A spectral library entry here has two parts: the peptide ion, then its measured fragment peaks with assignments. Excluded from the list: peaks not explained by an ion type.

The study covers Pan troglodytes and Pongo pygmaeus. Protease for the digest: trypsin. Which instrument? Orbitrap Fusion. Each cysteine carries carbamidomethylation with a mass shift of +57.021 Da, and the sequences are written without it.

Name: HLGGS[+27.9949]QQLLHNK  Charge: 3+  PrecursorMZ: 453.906
```
101.07 <17> immonium Q,
110.07 <47> immonium H,
147.11 <13> y1,
223.16 <37> a2,
251.15 <59> b2,
261.15 <35> y2,
365.19 <21> b4,
398.22 <53> y3,
480.22 <15> b5,
511.30 <100> y4,
608.28 <39> b6,
624.39 <57> y5,
735.42 <21> y6-NH3,
736.35 <15> b7,
752.43 <14> y6,
849.42 <28> b8,
962.51 <24> b9,
1109.58 <31> y10,
1222.64 <14> y11
```
Match probability: 90%